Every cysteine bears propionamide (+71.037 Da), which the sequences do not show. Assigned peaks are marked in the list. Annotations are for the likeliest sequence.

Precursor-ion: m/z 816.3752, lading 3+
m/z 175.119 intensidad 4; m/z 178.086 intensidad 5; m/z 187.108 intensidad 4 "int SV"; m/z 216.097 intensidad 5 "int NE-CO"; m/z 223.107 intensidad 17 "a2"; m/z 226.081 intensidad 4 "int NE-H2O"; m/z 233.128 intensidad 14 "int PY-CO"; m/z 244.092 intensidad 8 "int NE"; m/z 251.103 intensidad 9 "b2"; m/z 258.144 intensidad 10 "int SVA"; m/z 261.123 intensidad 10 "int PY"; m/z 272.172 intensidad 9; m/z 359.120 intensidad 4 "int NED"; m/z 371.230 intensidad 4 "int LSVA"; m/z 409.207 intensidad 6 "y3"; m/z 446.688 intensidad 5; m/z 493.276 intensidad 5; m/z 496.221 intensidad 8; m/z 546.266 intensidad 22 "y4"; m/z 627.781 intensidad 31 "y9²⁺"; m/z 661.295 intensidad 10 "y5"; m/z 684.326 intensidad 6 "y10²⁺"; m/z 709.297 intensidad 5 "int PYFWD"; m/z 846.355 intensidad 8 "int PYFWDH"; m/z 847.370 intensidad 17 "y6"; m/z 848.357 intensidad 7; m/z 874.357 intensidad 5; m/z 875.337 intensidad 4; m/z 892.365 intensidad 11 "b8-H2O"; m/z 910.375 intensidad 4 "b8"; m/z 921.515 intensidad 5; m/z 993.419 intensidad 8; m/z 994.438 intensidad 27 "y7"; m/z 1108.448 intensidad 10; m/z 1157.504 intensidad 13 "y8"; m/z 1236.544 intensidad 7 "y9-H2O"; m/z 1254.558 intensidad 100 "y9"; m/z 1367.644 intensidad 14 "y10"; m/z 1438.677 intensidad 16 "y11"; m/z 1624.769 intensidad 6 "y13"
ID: YSNEDTLSVALPYFWDHFDK
Posterior probability: 99%
Other possibilities: none
Elemental formula: C115H155N25O35 | Error: -3.3 ppm | Neutral mass: 2446.104 Da | Residues whose order the peaks leave open: Y1-S2, N3-L7, F18-K20

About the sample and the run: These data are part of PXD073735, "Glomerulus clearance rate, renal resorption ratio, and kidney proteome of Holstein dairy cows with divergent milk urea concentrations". Material from Bos taurus was analysed. Enzyme: trypsin. Instrument for these spectra: Q Exactive HF.